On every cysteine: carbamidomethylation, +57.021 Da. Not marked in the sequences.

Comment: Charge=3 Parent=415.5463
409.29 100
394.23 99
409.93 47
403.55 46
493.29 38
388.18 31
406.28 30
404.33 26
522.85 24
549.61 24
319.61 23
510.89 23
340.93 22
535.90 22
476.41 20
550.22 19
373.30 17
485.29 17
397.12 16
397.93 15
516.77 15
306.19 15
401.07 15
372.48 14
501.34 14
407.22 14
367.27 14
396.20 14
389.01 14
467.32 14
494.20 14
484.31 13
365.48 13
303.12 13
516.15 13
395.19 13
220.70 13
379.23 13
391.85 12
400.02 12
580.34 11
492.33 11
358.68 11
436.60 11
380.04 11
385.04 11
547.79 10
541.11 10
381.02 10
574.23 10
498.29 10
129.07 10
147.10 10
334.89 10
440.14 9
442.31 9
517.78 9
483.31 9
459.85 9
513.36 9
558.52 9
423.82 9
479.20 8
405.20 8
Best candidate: M(+15.99)KESDHQIIK (confidence 95%)
Modified residues: oxidation on M1 | Monoisotopic mass: 1243.6231 Da | Precursor mass error: -4.8 ppm | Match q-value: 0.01
Interpreted peaks:
409.29 100 = ?
394.23 99 = ?
409.93 47 = p-H2O+++
403.55 46 = ?
493.29 38 = b8++
388.18 31 = b3-NH3
406.28 30 = ?
404.33 26 = ?
522.85 24 = ?
549.61 24 = ?
319.61 23 = ?
510.89 23 = ?
340.93 22 = ?
535.90 22 = ?
476.41 20 = ?
550.22 19 = ?
373.30 17 = y3
485.29 17 = y8++
397.12 16 = ?
397.93 15 = ?
516.77 15 = ?
306.19 15 = ?
401.07 15 = ?
372.48 14 = ?
501.34 14 = y4
407.22 14 = ?
367.27 14 = ?
396.20 14 = ?
389.01 14 = ?
467.32 14 = ?
494.20 14 = ?
484.31 13 = ?
365.48 13 = ?
303.12 13 = ?
516.15 13 = ?
395.19 13 = ?
220.70 13 = ?
379.23 13 = ?
391.85 12 = ?
400.02 12 = ?
580.34 11 = ?
492.33 11 = b4
358.68 11 = ?
436.60 11 = ?
380.04 11 = ?
385.04 11 = ?
547.79 10 = ?
541.11 10 = ?
381.02 10 = ?
574.23 10 = ?
498.29 10 = ?
129.07 10 = ?
147.10 10 = y1
334.89 10 = ?
440.14 9 = ?
442.31 9 = ?
517.78 9 = ?
483.31 9 = ?
459.85 9 = ?
513.36 9 = ?
558.52 9 = ?
423.82 9 = ?
479.20 8 = ?
405.20 8 = ?

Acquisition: Recorded for this sample: run type: standard; material: synthetic tryptic peptide pool. The measurements used Orbitrap Fusion ETD as the mass spectrometer and CID for fragmentation. Fragments were measured at unit resolution, so match them within 0.5 m/z. The sample consists of synthetic peptides.